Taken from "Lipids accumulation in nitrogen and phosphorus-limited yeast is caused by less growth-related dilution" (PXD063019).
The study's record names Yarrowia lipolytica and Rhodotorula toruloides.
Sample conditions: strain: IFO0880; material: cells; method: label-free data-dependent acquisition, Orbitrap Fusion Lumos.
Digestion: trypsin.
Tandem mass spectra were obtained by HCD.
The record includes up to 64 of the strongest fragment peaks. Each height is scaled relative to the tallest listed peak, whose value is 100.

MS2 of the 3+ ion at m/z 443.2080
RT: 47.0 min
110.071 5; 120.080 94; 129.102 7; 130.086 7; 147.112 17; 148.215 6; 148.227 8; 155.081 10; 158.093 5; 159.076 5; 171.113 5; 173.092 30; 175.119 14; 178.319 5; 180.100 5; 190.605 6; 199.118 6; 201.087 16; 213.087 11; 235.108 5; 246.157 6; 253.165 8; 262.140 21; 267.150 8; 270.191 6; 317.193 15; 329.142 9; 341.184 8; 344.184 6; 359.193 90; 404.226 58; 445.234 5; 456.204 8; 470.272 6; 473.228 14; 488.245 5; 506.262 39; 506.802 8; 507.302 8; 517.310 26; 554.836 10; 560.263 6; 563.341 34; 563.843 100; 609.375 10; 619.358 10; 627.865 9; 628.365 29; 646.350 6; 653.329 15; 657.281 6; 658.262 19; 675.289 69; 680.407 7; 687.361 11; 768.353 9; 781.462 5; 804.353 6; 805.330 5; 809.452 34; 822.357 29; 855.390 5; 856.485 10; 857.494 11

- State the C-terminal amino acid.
  K, that is, lysine.

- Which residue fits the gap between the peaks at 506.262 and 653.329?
  Gap of 147.067 observed, consistent with residue mass 147.068 for phenylalanine (F).

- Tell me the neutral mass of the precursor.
  1326.602 Da, i.e. (m/z − 1.00728) × 3.

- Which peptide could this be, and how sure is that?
  QRGMSDFFPDK (99%)

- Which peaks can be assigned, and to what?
  120.080 → imm F
129.102 → y1-18
130.086 → y1-17
147.112 → y1
180.100 → y3(2+)
213.087 → int PD
262.140 → y2
329.142 → b6-18(2+)
341.184 → y3-18
359.193 → y3
445.234 → a4
456.204 → b4-17
473.228 → b4
506.262 → y4
560.263 → b5
653.329 → y5
657.281 → b6-18
658.262 → b6-17
675.289 → b6
768.353 → y6
804.353 → b7-18
805.330 → b7-17
822.357 → b7
855.390 → y7

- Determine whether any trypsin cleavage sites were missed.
  The sequence shows 1: after R2.

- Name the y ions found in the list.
  y1, y2, y3, y4, y5, y6 and y7.

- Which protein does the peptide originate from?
  Pre-mRNA polyadenylation factor Fip1 domain-containing protein (FGENESH: predicted gene_1.552, A0A0K3CC11, Rhodotorula toruloides), residues 618 to 628.

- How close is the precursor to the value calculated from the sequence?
  A theoretical m/z of 443.2082 puts the error at -0.4 ppm.